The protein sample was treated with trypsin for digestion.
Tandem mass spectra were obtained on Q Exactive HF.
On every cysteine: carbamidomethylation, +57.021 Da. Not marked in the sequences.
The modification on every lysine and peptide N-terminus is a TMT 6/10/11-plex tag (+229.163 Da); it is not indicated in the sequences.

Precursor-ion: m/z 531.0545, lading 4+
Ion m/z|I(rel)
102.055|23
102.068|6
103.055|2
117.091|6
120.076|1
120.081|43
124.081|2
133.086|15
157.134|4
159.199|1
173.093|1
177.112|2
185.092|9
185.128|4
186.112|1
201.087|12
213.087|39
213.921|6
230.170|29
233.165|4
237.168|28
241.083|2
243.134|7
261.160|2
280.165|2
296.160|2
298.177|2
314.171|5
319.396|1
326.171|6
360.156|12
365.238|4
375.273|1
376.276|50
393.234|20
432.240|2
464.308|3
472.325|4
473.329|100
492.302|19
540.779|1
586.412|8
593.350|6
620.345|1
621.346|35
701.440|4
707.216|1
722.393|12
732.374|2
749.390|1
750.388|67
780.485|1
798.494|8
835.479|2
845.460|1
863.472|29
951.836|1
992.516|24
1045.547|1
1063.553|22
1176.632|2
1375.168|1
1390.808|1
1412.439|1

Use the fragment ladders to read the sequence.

Given a precursor m/z of 531.0545 and a charge of 4+, the neutral mass equals 2120.189 Da.

Stepping through the y ions from the C-terminus, beginning from water plus a proton (19.018):
y1 376.276: +357.258 = K(+229.16)
y2 473.329: +97.053 = P
y3 586.412: +113.083 = L/I
y4 701.440: +115.028 = D
y5 798.494: +97.054 = P
Subtract the last y ion from the whole peptide (MH+): 1322.70 = residues not identified by this step

b ladder, starting at 1.007 for a proton, read from the N-terminus:
b1 393.234: +392.227 = Y with the terminal +229.16
b2 492.302: +99.068 = V
b3 621.346: +129.044 = E
b4 750.388: +129.042 = E
b5 863.472: +113.084 = L/I
b6 992.516: +129.044 = E
b7 1063.553: +71.037 = A
b8 1176.632: +113.079 = L/I

Across the two ladders, b 1176.632 to the complement of y 798.494: 147.08 = F

Match = YVEELEALFPDLPK, mass (calc.) = 2120.181 Da. The ladders do not distinguish L from I.

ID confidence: 0.99
Peak labels:
102.06,imm(E)
120.08,imm(F)
157.13,int AL-CO
173.09,int EA-CO
185.09,int PD-CO
185.13,int AL
201.09,int EA
213.09,int PD
230.17,intact tag
233.17,int LF-CO
237.17,y2(2+)
243.13,int EL
261.16,int LF
296.16,int LEA-H2O
314.17,int LEA
326.17,int PDL
360.16,int FPD
365.24,a1
376.28,y1
393.23,b1
464.31,a2
473.33,y2
492.30,b2
586.41,y3
593.35,a3
621.35,b3
701.44,y4
722.39,a4
732.37,b4-H2O
750.39,b4
780.49,y5-H2O
798.49,y5
835.48,a5
845.46,b5-H2O
863.47,b5
992.52,b6
1045.55,b7-H2O
1063.55,b7
1176.63,b8